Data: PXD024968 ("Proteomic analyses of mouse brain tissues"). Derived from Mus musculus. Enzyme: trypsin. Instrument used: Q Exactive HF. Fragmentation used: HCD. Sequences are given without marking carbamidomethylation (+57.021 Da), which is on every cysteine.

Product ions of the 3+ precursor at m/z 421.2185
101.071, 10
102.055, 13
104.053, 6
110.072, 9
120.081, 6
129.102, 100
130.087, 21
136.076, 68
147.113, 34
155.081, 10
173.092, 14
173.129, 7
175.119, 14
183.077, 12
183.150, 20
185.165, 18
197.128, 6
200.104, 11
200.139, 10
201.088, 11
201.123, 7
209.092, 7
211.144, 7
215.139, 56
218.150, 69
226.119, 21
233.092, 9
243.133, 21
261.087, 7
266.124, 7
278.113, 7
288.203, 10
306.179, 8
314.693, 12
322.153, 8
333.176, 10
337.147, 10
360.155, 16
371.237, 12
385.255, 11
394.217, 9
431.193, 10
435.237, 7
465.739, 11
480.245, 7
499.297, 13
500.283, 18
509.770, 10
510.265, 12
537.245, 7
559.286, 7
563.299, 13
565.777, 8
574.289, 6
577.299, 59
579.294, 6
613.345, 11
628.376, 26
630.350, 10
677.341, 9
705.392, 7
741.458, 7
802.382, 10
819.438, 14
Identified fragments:
mz,ion
147.113,y(1) +K
218.150,y(2) +A
333.176,y(3) +D
480.245,y(4) +F
577.299,y(5) +P
705.392,y(6) +K
819.438,y(7) +N
510.265,y(9)^2 +AQ[Deamidated]
243.133,b(2) +IE
129.102,y(1)-H2O
130.087,y(1)-NH3
200.139,y(2)-H2O
201.123,y(2)-NH3
559.286,y(5)-H2O
465.739,y(8)-H2O^2
565.777,y(10)-H2O^2
215.139,a(2)
360.155,PFD internal
431.193,PFDA internal
102.055,Imm-E
120.081,Imm-F
Rank 1: IEAQ[Deamidated]NKPFDAK (65%); alternatively IEAQNKPFDAK isolated at M+1 (25%); alternatively IEAQN[Deamidated]KPFDAK (5%)
Measured neutral mass: 1260.634 Da